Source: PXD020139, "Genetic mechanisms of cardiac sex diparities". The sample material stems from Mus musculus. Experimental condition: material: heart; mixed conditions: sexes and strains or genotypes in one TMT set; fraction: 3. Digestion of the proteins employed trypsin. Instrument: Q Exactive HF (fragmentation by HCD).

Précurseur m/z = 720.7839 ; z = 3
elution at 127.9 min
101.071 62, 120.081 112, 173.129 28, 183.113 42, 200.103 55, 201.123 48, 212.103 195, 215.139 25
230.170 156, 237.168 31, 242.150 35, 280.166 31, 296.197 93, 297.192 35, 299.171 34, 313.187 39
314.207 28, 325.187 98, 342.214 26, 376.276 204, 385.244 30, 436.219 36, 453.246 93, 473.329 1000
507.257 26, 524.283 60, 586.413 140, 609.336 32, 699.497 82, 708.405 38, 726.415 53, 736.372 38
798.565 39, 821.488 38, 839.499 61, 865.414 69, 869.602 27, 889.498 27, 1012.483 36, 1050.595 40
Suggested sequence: VTIAQGGVLPNIQAVLLPK[+229.1629] (secure)
Modifications: a TMT 6/10/11-plex tag on K19
Elemental formula: C97[13C]4H175N24[15N]O26
Theoretical neutral mass: 2159.3245 Da
Precursor mass error: +2.5 ppm
Bonds covered: 12 of 18
Measured neutral mass: 2159.330 Da
Explained peaks: immonium Q (101.071) | a2 (173.129) | b2-18 (183.113) | int AQ (200.103) | b2 (201.123) | int PN (212.103) | int TI (215.139) | cleaved tag (230.170) | y2(2+) (237.168) | int IQ (242.150) | b3-18 (296.197) | int QAV (299.171) | int IAQ (313.187) | b3 (314.207) | int LPN (325.187) | y1 (376.276) | b4 (385.244) | int PNIQ (453.246) | y2 (473.329) | int PNIQA (524.283) | y3 (586.413) | b7-18 (609.336) | y4 (699.497) | b8-18 (708.405) | b8 (726.415) | y5 (798.565) | b9-18 (821.488) | b9 (839.499) | y6 (869.602) | b11 (1050.595)